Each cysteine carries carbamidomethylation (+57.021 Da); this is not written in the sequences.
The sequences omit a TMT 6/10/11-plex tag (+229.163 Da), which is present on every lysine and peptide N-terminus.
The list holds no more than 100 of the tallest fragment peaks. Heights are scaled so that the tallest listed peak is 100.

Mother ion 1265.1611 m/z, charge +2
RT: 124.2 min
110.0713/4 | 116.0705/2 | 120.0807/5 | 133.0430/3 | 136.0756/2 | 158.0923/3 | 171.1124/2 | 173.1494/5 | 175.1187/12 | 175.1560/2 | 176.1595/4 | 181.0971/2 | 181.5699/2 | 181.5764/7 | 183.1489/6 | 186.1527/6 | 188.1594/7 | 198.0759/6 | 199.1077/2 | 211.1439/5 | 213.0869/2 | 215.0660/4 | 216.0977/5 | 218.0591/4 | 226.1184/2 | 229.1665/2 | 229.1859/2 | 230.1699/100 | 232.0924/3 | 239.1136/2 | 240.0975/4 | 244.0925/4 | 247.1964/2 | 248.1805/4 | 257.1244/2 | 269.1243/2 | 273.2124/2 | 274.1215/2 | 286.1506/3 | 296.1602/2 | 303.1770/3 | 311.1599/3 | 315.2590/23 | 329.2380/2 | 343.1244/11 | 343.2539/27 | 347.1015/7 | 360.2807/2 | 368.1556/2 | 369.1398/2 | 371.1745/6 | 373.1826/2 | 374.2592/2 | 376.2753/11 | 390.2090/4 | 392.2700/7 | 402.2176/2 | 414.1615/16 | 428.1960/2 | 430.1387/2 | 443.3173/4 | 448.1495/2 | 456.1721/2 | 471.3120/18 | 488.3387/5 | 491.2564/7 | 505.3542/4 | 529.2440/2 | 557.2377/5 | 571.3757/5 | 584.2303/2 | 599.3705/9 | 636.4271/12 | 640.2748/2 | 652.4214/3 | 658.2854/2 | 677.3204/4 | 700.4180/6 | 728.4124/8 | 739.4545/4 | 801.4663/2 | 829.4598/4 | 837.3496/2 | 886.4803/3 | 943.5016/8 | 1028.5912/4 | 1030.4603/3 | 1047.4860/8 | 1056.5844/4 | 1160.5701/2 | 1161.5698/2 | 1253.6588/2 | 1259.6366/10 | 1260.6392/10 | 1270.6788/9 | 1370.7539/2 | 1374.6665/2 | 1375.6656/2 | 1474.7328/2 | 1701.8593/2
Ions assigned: 175.12 y1 +R, 303.18 y2 +Q, 390.21 y3 +S, 491.26 y4 +T, 677.32 y6 +GE, 837.35 y7 +C, 1047.49 y9 +PL, 1160.57 y10 +L, 1259.64 y11 +V, 1374.67 y12 +D, 343.25 b1 +I, 471.31 b2 +Q, 599.37 b3 +Q, 728.41 b4 +E, 829.46 b5 +T, 886.48 b6 +G, 943.50 b7 +G, 1056.58 b8 +L, 1270.68 b10 +VD, 158.09 y1-NH3, 286.15 y2-NH3, 373.18 y3-NH3, 1030.46 y9-NH3, 1253.66 b10-NH3, 315.26 a1, 443.32 a2, 571.38 a3, 700.42 a4, 801.47 a5, 1028.59 a8, 216.10 int TGG, 347.10 int CGE, 371.17 int PLC, 428.20 int PLCG, 448.15 int CGET, 557.24 int PLCGE, 658.29 int PLCGET, 133.04 C(cam) immonium, 230.17 intact tag, 1161.57 y10 iso1, 1260.64 y11 iso1, 1375.67 y12 iso1
Assignment: IQQETGGLVDVLPLCGETSQR, probability 99%
Error: -1.2 ppm; Matched intensity: 62%; Backbone bonds with an ion: 18 of 20; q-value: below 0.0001; From protein: Rho guanine nucleotide exchange factor 11 (Arhgef11, Q68FM7); Measured neutral mass: 2528.308 Da; Stretches of unproven order: P13-L14, G16-E17

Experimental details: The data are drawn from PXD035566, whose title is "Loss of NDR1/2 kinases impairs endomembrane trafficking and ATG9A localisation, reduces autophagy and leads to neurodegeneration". Biological source: Mus musculus. The sample: strain: C57BL/6J background; material: hippocampus; time: postnatal day 20; extract: total proteome (phospho-enrichment flow-through), high-pH reversed-phase fraction; tmt mix: 5 control and 5 Ndr1/2 double knockout hippocampi; fraction: high-pH fraction 4. Enzyme: trypsin. Instrument: Orbitrap Eclipse; fragmentation: HCD.